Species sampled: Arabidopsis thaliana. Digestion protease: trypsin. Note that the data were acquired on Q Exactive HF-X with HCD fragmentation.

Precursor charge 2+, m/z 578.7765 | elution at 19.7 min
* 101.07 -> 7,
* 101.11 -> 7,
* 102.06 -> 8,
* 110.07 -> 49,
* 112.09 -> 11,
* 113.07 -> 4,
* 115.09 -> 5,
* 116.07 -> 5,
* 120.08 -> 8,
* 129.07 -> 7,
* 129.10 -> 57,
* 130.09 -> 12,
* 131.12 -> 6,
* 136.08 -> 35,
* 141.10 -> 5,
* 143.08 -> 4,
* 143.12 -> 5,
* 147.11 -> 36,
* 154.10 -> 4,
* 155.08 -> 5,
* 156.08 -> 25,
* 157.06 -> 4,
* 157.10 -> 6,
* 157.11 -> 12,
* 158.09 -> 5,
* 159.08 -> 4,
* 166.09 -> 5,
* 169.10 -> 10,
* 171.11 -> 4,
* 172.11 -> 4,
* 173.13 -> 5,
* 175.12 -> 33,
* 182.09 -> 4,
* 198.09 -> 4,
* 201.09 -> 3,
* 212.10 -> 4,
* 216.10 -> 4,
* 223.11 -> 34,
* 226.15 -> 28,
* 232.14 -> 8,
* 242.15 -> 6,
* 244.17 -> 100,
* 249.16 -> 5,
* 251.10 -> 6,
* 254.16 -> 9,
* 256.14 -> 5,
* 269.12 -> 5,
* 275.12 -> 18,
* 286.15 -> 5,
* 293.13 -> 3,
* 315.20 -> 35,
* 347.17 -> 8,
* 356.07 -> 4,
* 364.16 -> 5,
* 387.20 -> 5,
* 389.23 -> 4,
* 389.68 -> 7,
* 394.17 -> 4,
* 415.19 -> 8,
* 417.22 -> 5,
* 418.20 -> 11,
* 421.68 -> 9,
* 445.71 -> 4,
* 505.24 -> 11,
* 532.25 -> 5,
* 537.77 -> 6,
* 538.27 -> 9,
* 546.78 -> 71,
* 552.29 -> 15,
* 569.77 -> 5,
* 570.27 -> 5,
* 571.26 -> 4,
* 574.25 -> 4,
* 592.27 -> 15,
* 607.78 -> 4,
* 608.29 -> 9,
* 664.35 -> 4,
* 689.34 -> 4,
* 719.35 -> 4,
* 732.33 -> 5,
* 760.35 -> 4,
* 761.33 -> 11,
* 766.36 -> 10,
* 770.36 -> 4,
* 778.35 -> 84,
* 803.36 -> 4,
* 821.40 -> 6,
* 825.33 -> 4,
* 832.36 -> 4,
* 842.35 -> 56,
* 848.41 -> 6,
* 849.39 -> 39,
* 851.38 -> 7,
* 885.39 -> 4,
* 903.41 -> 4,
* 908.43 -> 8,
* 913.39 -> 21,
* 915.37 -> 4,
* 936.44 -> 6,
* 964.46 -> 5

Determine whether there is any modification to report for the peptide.
Yes, this peptide carries oxidation on M5.

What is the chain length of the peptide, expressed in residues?
It contains 9 residues.

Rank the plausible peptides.
- RPYYM[Oxidation]DAPK (0.99)

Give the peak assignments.
y1+ = 147.11, y2+ = 244.17, y3+ = 315.20, b2+ = 254.16, b3+ = 417.22, b5++ = 364.16, b6+ = 842.35, b6++ = 421.68, b7+ = 913.39, y1-H2O+ = 129.10, y1-NH3+ = 130.09, y2-H2O+ = 226.15, y7-H2O+ = 885.39, y8-CH4SO+ = 936.44, b6-CH4SO+ = 778.35, b7-CH4SO+ = 849.39, a3+ = 389.23, p-CH4SO++ = 546.78, p-H2O++ = 569.77, immonium K = 101.11, immonium R-NH3 = 112.09, immonium Y = 136.08, p-H2O++ 13C = 570.27

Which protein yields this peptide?
ATP-dependent Clp protease proteolytic subunit-related protein 3, chloroplastic (CLPR3, Q8L770), residues 284 to 292 (other genes whose proteins hold it: 4).

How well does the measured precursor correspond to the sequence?
m/z calculated: 578.7764. Resulting error: +0.1 ppm.